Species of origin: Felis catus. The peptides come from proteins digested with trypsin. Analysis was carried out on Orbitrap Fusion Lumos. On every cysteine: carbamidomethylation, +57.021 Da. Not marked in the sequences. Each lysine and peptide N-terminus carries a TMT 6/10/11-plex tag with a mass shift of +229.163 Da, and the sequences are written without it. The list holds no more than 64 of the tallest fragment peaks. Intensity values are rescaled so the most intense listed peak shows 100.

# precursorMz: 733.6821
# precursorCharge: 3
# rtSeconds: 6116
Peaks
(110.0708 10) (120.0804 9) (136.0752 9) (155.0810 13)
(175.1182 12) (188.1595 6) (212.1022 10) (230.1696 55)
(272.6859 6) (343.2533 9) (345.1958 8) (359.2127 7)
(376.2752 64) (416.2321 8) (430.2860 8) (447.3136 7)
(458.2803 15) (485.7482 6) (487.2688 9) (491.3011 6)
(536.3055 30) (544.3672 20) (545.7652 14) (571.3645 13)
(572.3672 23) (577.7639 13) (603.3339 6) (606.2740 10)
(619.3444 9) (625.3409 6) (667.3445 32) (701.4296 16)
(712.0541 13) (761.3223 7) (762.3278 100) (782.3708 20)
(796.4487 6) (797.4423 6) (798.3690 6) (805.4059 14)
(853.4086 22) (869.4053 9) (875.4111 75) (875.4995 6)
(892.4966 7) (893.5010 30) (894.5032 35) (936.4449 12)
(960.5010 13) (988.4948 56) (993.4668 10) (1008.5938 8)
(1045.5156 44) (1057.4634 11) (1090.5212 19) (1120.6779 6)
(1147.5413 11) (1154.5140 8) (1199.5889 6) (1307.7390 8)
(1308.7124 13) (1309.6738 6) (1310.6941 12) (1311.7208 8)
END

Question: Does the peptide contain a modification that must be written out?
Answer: Yes, it bears oxidation on M10.

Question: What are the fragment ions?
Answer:
y1 +K	376.28
y2 +C	536.31
y3 +M	667.34
y4 +D	782.37
y5 +A	853.41
y7 +GM[Oxidation]	1057.46
y8 +P	1154.51
y8++	577.76
y9++ +G	606.27
b1 +E	359.21
b2 +Q	487.27
b4 +CD	762.33
b5 +L	875.41
b6 +L	988.49
b7 +G	1045.52
b9 +PG	1199.59
y6-CH4SO	936.44
y7-CH4SO	993.47
y8-CH4SO	1090.52
y8-CH4SO++	545.77
y9-CH4SO	1147.54
a6	960.50
internal-GP	155.08
internal-GPG	212.10
whole tag	230.17

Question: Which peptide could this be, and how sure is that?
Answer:
1. EQCDLLGPGM[Oxidation]ADMCK	0.99

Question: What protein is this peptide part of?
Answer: Prosaposin (PSAP, A0ABI7YHN0), residues 275 to 289.